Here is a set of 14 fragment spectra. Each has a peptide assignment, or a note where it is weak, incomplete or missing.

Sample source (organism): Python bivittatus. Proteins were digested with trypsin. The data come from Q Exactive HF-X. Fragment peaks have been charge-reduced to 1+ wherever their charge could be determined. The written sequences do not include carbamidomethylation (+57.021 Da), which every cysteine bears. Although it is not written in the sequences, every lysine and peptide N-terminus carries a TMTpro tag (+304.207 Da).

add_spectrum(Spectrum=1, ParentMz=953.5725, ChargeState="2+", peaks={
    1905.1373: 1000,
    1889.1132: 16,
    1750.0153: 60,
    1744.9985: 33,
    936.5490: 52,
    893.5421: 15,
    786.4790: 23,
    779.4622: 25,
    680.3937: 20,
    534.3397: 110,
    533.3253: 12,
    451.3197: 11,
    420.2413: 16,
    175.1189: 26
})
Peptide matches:
- LRPDSALAQAQK | 0.60
Neutral mass: 1905.130 Da
Peak assignments:
y1: 451.3197
b4: 786.4790

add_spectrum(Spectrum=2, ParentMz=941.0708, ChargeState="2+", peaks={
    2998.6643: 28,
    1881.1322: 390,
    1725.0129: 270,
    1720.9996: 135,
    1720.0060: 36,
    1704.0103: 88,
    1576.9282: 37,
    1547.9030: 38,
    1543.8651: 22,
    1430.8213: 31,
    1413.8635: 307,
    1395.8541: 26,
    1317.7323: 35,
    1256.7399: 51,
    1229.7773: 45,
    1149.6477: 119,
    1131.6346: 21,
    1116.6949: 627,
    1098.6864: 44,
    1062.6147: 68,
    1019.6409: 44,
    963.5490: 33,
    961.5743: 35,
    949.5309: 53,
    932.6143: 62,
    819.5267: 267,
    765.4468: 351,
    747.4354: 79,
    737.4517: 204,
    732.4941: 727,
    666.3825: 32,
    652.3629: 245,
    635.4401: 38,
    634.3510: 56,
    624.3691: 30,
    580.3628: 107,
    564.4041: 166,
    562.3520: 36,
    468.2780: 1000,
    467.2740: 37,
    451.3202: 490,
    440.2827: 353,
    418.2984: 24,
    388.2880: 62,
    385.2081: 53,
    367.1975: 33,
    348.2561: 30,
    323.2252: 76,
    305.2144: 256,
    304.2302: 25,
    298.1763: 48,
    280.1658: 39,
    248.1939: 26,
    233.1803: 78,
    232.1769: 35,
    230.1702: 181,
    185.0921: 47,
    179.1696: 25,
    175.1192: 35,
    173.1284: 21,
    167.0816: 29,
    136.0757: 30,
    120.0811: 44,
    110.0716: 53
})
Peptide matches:
- YPSLPSLSPALK | 0.99
Formula: C76[13C]14H147N15[15N]4O23; Theoretical neutral mass: 1880.1268 Da; Precursor error: +0.1 ppm; Organism: Python bivittatus; Neutral mass: 1880.127 Da
Peak assignments:
y1: 451.3202
y2: 564.4041
y3: 635.4401
y4: 732.4941
y5: 819.5267
y6: 932.6143
y7: 1019.6409
y8: 1116.6949
y9: 1229.7773
y11: 1413.8635
b1: 468.2780
b3: 652.3629
b4: 765.4468
b6: 949.5309
b7: 1062.6147
b8: 1149.6477
b10: 1317.7323
b11: 1430.8213
y8-H2O: 1098.6864
y11-H2O: 1395.8541
b3-H2O: 634.3510
b4-H2O: 747.4354
b8-H2O: 1131.6346
a1: 440.2827
a3: 624.3691
a4: 737.4517
precursor: 1881.1322
int PS-H2O: 167.0816
int PS: 185.0921
int PSL-H2O: 280.1658
int PSL: 298.1763
int SLPS: 385.2081
immonium Y: 136.0757
intact tag: 305.2144

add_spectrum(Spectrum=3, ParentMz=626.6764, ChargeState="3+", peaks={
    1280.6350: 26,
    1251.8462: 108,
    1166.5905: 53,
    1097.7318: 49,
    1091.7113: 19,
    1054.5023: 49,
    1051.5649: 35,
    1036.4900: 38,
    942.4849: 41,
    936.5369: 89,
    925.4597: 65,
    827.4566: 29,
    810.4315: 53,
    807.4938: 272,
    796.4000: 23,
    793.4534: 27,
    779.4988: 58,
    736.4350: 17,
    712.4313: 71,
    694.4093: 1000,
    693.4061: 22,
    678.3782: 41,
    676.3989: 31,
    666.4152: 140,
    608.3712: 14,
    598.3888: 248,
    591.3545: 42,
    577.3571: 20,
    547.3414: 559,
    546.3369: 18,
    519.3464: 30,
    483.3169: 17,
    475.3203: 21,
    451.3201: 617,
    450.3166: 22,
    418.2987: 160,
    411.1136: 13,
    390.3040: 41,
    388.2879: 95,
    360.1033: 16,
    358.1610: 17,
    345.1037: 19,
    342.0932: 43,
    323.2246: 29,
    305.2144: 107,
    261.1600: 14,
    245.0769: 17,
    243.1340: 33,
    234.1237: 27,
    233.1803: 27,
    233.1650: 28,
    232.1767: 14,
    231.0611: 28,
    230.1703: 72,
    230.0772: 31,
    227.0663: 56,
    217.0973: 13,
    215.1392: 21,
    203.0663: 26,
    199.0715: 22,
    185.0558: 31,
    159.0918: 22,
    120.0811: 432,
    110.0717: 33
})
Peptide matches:
- LEFIEDDNFK | 0.99
Formula: C74[13C]14H134N14[15N]4O26; Theoretical neutral mass: 1877.0068 Da; Precursor error: +0.3 ppm; Organism: Python bivittatus; Neutral mass: 1877.007 Da
Peak assignments:
y1: 451.3201
y2: 598.3888
y3: 712.4313
y4: 827.4566
y5: 942.4849
b1: 418.2987
b2: 547.3414
b3: 694.4093
b4: 807.4938
b5: 936.5369
b6: 1051.5649
b7: 1166.5905
b8: 1280.6350
y4-NH3: 810.4315
y5-NH3: 925.4597
y6-NH3: 1054.5023
b3-H2O: 676.3989
a1: 390.3040
a2: 519.3464
a3: 666.4152
a4: 779.4988
int DD-CO: 203.0663
int IE-CO: 215.1392
int ED-H2O: 227.0663
int DN: 230.0772
int DD: 231.0611
int FI-CO: 233.1650
int IE: 243.1340
int ED: 245.0769
int FI: 261.1600
int EDD-H2O: 342.0932
int DDN: 345.1037
int IED: 358.1610
int EDD: 360.1033
immonium F: 120.0811
intact tag: 305.2144

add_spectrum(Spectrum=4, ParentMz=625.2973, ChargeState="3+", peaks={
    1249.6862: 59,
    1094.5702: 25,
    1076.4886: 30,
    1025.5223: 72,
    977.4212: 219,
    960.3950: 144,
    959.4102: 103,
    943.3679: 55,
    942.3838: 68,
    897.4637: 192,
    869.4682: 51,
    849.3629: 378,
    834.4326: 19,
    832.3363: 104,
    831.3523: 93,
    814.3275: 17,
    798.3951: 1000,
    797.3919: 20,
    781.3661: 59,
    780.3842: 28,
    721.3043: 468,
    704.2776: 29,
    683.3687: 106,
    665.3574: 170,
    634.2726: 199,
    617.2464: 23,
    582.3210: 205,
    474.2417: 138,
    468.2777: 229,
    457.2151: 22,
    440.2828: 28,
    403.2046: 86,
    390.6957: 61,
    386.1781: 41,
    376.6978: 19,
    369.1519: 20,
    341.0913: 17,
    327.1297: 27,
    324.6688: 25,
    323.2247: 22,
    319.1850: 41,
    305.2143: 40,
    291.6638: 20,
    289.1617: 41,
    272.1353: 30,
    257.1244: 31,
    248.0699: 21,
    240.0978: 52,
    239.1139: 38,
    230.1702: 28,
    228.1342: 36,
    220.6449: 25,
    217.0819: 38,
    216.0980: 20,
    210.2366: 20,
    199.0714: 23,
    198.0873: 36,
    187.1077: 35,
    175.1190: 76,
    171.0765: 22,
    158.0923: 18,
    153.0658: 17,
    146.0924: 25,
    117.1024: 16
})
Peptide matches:
- YNTDVQQSCANNR | 0.99
Formula: C69[13C]7H121N23[15N]2O28S; Theoretical neutral mass: 1872.8709 Da; Precursor error: -0.4 ppm; Organism: Python bivittatus; Neutral mass: 1872.870 Da
Peak assignments:
y1: 175.1190
y2: 289.1617
y3: 403.2046
y4: 474.2417
y5: 634.2726
y6: 721.3043
y7: 849.3629
y8: 977.4212
y9: 1076.4886
b1: 468.2777
b2: 582.3210
b3: 683.3687
b4: 798.3951
b5: 897.4637
b6: 1025.5223
y1-NH3: 158.0923
y2-NH3: 272.1353
y3-NH3: 386.1781
y4-NH3: 457.2151
y5-NH3: 617.2464
y6-NH3: 704.2776
y7-H2O: 831.3523
y7-NH3: 832.3363
y8-H2O: 959.4102
y8-NH3: 960.3950
b3-H2O: 665.3574
b4-H2O: 780.3842
b4-NH3: 781.3661
a1: 440.2828
a5: 869.4682
int NT-H2O: 198.0873
int TD-H2O: 199.0714
int NT: 216.0980
int TD: 217.0819
int VQ: 228.1342
int SC: 248.0699
int QQ: 257.1244
intact tag: 305.2143

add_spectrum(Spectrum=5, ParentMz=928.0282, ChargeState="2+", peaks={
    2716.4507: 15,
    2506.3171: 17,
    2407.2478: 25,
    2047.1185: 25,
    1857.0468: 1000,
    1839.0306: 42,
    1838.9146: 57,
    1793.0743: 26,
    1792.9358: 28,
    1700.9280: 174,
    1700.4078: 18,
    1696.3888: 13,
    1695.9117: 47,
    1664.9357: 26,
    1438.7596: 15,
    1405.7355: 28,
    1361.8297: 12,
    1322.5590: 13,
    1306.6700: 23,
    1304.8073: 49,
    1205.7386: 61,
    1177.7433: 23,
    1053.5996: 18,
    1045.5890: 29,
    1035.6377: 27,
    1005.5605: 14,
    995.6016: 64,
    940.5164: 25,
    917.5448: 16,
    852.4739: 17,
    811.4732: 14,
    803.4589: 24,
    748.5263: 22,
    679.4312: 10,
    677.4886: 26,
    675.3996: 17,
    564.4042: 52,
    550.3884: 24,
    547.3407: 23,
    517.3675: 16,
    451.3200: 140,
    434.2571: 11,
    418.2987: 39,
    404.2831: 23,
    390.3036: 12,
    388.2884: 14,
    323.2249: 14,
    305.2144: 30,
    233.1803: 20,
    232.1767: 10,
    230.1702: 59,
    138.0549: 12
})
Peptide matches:
- IEQQIEMEVK | 0.90
Formula: C69[13C]14H141N15[15N]4O25S; Theoretical neutral mass: 1854.0418 Da; Precursor error: +0.0 ppm; Organism: Python bivittatus; Neutral mass: 1854.042 Da
Peak assignments:
y1: 451.3200
y2: 550.3884
y3: 679.4312
b1: 418.2987
b2: 547.3407
b3: 675.3996
b4: 803.4589
b6: 1045.5890
a1: 390.3036
intact tag: 305.2144

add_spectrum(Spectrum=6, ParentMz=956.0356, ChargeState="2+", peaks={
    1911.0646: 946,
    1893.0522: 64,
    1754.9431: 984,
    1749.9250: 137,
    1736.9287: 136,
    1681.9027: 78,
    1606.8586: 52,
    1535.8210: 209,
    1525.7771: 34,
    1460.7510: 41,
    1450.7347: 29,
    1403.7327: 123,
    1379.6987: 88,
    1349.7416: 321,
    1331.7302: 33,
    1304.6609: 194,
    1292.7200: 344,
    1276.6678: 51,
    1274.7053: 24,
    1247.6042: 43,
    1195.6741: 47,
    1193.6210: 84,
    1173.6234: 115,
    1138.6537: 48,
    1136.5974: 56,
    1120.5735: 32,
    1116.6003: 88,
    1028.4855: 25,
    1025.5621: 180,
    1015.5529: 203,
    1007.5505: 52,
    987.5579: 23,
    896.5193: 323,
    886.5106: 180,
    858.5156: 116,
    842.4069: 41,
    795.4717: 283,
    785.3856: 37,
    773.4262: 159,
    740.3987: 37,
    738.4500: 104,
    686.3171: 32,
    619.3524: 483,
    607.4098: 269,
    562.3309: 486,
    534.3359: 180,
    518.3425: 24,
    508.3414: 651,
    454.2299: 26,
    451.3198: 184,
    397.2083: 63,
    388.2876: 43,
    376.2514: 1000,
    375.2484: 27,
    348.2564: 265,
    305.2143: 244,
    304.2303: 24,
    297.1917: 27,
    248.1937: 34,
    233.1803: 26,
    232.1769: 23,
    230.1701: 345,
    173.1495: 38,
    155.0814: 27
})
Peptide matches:
- AWGPGLETGMVGK | 0.99
Formula: C74[13C]14H141N17[15N]4O23S; Theoretical neutral mass: 1910.0581 Da; Precursor error: -0.8 ppm; Organism: Python bivittatus; Neutral mass: 1910.057 Da
Peak assignments:
y1: 451.3198
y2: 508.3414
y3: 607.4098
y4: 738.4500
y5: 795.4717
y6: 896.5193
y7: 1025.5621
y8: 1138.6537
y9: 1195.6741
y10: 1292.7200
y11: 1349.7416
y12: 1535.8210
b1: 376.2514
b2: 562.3309
b3: 619.3524
b5: 773.4262
b6: 886.5106
b7: 1015.5529
b8: 1116.6003
b9: 1173.6234
b10: 1304.6609
b11: 1403.7327
b12: 1460.7510
y7-H2O: 1007.5505
y10-H2O: 1274.7053
y11-H2O: 1331.7302
a1: 348.2564
a2: 534.3359
a6: 858.5156
a7: 987.5579
a10: 1276.6678
precursor: 1911.0646
int GP: 155.0814
int PGLE: 397.2083
intact tag: 305.2143

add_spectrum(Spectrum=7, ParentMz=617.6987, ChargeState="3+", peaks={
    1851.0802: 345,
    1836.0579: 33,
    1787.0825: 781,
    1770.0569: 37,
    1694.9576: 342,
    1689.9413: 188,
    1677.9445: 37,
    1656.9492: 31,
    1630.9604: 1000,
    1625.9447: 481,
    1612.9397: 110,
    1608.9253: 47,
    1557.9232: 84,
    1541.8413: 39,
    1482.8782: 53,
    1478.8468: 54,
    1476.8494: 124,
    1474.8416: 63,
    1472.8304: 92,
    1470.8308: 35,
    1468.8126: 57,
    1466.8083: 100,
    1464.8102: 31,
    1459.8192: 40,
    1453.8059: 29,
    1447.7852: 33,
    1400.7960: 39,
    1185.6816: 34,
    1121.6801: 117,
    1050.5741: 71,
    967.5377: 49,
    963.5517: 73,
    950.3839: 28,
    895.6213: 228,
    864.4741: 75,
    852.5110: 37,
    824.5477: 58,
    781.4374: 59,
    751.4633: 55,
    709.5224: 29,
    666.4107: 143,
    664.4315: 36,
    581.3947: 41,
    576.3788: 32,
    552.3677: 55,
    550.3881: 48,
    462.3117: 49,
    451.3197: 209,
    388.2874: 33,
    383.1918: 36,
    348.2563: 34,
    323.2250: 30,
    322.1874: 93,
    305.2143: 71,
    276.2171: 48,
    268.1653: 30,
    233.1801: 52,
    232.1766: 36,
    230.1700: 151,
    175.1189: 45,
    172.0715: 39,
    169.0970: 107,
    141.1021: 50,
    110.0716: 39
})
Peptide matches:
- KSVM[+15.9949]DNTK | 0.90
Formula: C61[13C]21H142N14[15N]6O24S; Theoretical neutral mass: 1850.0753 Da; Precursor error: -0.6 ppm; Organism: Python bivittatus; Neutral mass: 1850.074 Da
Peak assignments:
y1: 451.3197
y2: 552.3677
y3: 666.4107
y4: 781.4374
b2: 824.5477
b3²⁺: 462.3117
b5: 1185.6816
y5-CH4SO: 864.4741
y7-CH4SO: 1050.5741
b5-CH4SO: 1121.6801
a1: 709.5224
a3: 895.6213
precursor: 1851.0802
intact tag: 305.2143

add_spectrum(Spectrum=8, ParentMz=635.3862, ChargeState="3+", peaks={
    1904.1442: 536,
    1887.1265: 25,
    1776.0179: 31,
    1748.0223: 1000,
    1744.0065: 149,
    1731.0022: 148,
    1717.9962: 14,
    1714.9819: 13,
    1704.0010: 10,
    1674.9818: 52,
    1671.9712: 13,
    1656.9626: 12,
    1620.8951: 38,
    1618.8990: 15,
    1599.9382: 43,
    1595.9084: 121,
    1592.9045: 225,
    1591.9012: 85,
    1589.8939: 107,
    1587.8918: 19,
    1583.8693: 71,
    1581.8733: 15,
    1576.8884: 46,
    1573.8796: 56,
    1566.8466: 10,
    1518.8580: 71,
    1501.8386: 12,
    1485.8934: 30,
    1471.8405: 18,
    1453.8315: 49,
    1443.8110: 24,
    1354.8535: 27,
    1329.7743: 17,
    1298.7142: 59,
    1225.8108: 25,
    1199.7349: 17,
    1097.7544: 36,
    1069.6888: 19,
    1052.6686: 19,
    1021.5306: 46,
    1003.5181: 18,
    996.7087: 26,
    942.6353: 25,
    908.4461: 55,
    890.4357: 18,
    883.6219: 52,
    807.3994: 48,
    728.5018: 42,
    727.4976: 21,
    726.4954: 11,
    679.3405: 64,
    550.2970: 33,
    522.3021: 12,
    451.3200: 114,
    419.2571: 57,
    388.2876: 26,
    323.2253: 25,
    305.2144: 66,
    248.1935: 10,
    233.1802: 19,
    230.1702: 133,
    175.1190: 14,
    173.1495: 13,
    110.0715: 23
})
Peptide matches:
- NMERWKK | 0.90
Formula: C67[13C]21H145N17[15N]6O20S; Theoretical neutral mass: 1903.1284 Da; Precursor error: +4.4 ppm; Organism: Python bivittatus; Neutral mass: 1903.137 Da
Peak assignments:
y1: 451.3200
y2: 883.6219
y3: 1069.6888
y4: 1225.8108
y5: 1354.8535
y6: 1485.8934
b1: 419.2571
b2: 550.2970
b3: 679.3405
b5: 1021.5306
b6: 1453.8315
y3-NH3: 1052.6686
b5-H2O: 1003.5181
a2: 522.3021
precursor: 1904.1442
intact tag: 305.2144

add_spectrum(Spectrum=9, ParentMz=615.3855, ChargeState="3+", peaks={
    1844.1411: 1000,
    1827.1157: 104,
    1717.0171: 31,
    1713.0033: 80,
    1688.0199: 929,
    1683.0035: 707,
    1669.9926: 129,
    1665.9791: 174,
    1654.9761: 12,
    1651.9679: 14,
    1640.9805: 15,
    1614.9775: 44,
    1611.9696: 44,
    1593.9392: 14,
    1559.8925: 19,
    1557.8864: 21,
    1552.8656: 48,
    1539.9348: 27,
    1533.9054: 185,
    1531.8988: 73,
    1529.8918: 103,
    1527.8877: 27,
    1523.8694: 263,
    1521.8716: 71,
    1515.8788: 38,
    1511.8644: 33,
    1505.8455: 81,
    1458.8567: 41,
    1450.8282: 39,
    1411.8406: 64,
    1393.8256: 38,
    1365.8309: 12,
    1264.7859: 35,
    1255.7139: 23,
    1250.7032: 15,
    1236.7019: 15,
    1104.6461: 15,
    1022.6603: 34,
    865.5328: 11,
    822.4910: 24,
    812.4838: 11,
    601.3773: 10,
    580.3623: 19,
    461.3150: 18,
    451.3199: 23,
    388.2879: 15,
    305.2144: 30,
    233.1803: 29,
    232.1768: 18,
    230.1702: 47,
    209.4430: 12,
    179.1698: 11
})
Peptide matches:
- RKELEEK | 0.35
- REKLEEK | 0.35
- RKEEIEK | 0.15
Neutral mass: 1843.135 Da
Peak assignments (best match):
y1: 451.3199
y2: 580.3623
y4: 822.4910
b1: 461.3150
b3: 1022.6603
b5: 1264.7859
b6: 1393.8256
y6-H2O: 1365.8309
precursor: 1844.1411
intact tag: 305.2144

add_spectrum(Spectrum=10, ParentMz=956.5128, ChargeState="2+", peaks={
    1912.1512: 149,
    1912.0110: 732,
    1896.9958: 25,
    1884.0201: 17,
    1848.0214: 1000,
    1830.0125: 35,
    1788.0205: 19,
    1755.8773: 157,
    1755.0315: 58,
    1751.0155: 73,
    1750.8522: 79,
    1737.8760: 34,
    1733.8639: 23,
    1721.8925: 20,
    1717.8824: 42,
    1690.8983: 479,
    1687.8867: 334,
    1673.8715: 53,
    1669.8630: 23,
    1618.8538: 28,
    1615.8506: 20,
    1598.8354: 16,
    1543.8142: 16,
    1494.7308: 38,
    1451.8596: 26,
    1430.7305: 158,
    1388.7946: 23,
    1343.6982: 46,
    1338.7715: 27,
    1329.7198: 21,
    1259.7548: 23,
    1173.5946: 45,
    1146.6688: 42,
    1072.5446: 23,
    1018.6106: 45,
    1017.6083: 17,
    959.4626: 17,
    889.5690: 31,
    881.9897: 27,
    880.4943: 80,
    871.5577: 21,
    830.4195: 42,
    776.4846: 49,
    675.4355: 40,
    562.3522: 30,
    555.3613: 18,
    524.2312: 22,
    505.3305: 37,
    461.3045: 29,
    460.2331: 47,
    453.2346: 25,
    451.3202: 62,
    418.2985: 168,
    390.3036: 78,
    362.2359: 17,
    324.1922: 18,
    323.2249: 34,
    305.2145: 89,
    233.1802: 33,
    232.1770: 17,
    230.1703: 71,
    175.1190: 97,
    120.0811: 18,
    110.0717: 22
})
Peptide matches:
- ISGLTLEQLEAM[+15.9949]MR | 0.50
- ISGLTLEQLEAMM[+15.9949]R | 0.40
Organism: Python bivittatus; Neutral mass: 1911.011 Da
Peak assignments (best match):
y1: 175.1190
y4: 524.2312
y13: 1494.7308
b1: 418.2985
b2: 505.3305
b3: 562.3522
b4: 675.4355
b5: 776.4846
b6: 889.5690
b7: 1018.6106
b8: 1146.6688
b9: 1259.7548
b10: 1388.7946
y4-CH4SO: 460.2331
y7-CH4SO: 830.4195
y8-CH4SO: 959.4626
y9-CH4SO: 1072.5446
y10-CH4SO: 1173.5946
y12-CH4SO: 1343.6982
y13-CH4SO: 1430.7305
b6-H2O: 871.5577
a1: 390.3036
precursor: 1912.0110
intact tag: 305.2145

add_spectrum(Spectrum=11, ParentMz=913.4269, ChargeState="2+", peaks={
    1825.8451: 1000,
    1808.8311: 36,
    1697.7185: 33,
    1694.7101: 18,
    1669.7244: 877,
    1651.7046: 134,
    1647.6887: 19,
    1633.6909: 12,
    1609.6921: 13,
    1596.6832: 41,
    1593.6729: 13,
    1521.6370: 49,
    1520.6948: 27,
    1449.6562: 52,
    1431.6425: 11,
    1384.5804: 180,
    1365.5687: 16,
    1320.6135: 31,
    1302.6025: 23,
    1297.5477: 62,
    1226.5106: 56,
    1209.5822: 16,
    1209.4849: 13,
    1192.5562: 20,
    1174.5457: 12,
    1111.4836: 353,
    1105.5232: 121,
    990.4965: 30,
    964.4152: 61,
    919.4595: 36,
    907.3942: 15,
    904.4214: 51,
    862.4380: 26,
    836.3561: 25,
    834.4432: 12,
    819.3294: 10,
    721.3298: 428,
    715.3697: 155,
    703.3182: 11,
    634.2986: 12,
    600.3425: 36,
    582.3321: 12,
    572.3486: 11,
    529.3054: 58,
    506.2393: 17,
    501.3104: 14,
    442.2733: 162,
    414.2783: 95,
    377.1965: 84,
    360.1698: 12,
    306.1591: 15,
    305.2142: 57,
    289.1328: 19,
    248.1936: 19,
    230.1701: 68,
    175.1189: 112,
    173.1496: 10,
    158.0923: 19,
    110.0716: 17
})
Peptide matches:
- HSADFGADSQEAMR | 0.99
Formula: C69[13C]7H117N21[15N]2O27S; Theoretical neutral mass: 1824.8386 Da; Precursor error: +0.4 ppm; Organism: Python bivittatus; Neutral mass: 1824.839 Da
Peak assignments:
y1: 175.1189
y2: 306.1591
y3: 377.1965
y4: 506.2393
y5: 634.2986
y6: 721.3298
y7: 836.3561
y8: 907.3942
y9: 964.4152
y10: 1111.4836
y11: 1226.5106
y12: 1297.5477
y13: 1384.5804
b1: 442.2733
b2: 529.3054
b3: 600.3425
b4: 715.3697
b5: 862.4380
b6: 919.4595
b7: 990.4965
b8: 1105.5232
b9: 1192.5562
b10: 1320.6135
b11: 1449.6562
b12: 1520.6948
y1-NH3: 158.0923
y2-NH3: 289.1328
y3-NH3: 360.1698
y6-H2O: 703.3182
y7-NH3: 819.3294
y11-NH3: 1209.4849
b3-H2O: 582.3321
b9-H2O: 1174.5457
b10-H2O: 1302.6025
b11-H2O: 1431.6425
a1: 414.2783
a2: 501.3104
a3: 572.3486
a5: 834.4432
precursor-H2O²⁺: 904.4214
precursor: 1825.8451
immonium H: 110.0716
intact tag: 305.2142

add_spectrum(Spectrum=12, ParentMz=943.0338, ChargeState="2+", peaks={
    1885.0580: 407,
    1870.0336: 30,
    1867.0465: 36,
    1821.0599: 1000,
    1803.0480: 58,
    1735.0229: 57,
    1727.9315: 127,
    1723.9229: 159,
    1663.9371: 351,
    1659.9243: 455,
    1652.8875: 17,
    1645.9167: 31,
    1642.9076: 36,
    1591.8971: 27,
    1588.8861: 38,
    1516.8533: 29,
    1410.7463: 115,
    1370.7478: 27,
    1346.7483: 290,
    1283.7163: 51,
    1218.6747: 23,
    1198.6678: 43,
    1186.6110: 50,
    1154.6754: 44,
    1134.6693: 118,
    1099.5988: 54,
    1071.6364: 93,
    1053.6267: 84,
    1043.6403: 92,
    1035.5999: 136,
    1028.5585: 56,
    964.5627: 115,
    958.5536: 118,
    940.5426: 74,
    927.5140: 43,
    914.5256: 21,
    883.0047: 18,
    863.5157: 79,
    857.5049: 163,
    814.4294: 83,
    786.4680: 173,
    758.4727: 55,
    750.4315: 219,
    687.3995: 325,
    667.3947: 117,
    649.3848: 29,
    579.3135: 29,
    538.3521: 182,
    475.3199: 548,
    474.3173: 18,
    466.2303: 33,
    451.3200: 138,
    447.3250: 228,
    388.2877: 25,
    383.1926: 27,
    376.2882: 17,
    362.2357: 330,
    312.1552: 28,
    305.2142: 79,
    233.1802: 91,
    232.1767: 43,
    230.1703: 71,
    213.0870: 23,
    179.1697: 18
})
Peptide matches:
- GLPDVATIM[+15.9949]ESK | 0.99
Formula: C70[13C]14H143N15[15N]4O26S; Theoretical neutral mass: 1884.0523 Da; Precursor error: +0.4 ppm; Organism: Python bivittatus; Neutral mass: 1884.053 Da
Peak assignments:
y1: 451.3200
y2: 538.3521
y3: 667.3947
y4: 814.4294
y5: 927.5140
y6: 1028.5585
y7: 1099.5988
y8: 1198.6678
y10: 1410.7463
b1: 362.2357
b2: 475.3199
b4: 687.3995
b5: 786.4680
b6: 857.5049
b7: 958.5536
b8: 1071.6364
b9: 1218.6747
y3-H2O: 649.3848
y4-CH4SO: 750.4315
y5-CH4SO: 863.5157
y6-CH4SO: 964.5627
y7-CH4SO: 1035.5999
y8-CH4SO: 1134.6693
y10-CH4SO: 1346.7483
b7-H2O: 940.5426
b8-H2O: 1053.6267
b9-CH4SO: 1154.6754
b10-CH4SO: 1283.7163
b11-CH4SO: 1370.7478
a2: 447.3250
a5: 758.4727
a8: 1043.6403
precursor: 1885.0580
int PDV: 312.1552
int PDVA: 383.1926
intact tag: 305.2142

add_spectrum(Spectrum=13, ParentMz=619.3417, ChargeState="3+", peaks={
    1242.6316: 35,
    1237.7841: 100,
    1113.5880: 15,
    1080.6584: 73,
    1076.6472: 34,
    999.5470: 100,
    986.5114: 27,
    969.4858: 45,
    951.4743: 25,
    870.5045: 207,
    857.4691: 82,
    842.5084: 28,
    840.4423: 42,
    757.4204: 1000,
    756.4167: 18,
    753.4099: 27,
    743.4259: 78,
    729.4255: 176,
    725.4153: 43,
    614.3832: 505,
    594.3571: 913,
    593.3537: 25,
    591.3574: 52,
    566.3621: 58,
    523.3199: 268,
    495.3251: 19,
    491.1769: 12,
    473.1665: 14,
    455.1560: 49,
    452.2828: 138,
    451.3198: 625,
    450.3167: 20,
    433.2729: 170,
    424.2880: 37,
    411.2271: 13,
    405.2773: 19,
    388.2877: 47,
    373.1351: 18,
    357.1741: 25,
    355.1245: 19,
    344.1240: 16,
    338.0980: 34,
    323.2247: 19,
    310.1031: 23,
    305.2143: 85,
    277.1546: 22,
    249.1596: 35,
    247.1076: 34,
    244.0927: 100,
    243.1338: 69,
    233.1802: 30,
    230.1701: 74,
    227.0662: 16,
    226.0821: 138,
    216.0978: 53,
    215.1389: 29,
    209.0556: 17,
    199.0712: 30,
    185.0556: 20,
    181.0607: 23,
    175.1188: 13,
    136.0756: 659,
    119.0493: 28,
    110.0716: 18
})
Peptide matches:
- FAAYLENEYK | 0.99
Formula: C75[13C]14H132N14[15N]4O24; Theoretical neutral mass: 1855.0013 Da; Precursor error: +1.1 ppm; Organism: Python bivittatus; Neutral mass: 1855.003 Da
Peak assignments:
y1: 451.3198
y2: 614.3832
y3: 743.4259
y4: 857.4691
y5: 986.5114
b1: 452.2828
b2: 523.3199
b3: 594.3571
b4: 757.4204
b5: 870.5045
b6: 999.5470
b7: 1113.5880
b8: 1242.6316
y3-H2O: 725.4153
y4-NH3: 840.4423
y5-NH3: 969.4858
a1: 424.2880
a2: 495.3251
a3: 566.3621
a4: 729.4255
a5: 842.5084
int LE-CO: 215.1389
int EN-CO: 216.0978
int EN-H2O: 226.0821
int LE: 243.1338
int EN: 244.0927
int YL-CO: 249.1596
int YL: 277.1546
int ENE-H2O: 355.1245
int LEN: 357.1741
int ENE: 373.1351
immonium Y: 136.0756
intact tag: 305.2143

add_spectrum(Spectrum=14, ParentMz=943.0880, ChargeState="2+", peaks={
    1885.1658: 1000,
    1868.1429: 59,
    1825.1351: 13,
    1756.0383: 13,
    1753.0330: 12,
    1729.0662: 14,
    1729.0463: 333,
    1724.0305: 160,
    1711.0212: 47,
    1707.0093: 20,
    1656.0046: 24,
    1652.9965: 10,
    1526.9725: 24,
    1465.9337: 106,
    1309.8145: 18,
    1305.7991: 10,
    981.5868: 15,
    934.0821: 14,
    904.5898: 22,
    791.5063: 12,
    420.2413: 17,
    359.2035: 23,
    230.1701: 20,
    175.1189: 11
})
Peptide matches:
- DKEIKPSR | 0.90
Formula: C65[13C]21H148N16[15N]6O23; Theoretical neutral mass: 1884.1614 Da; Precursor error: +0.0 ppm; Organism: Python bivittatus; Neutral mass: 1884.161 Da
Peak assignments:
y1: 175.1189
y3: 359.2035
y4: 791.5063
y5: 904.5898
y7: 1465.9337
b1: 420.2413
b3: 981.5868
b5: 1526.9725
precursor-H2O²⁺: 934.0821
precursor: 1885.1658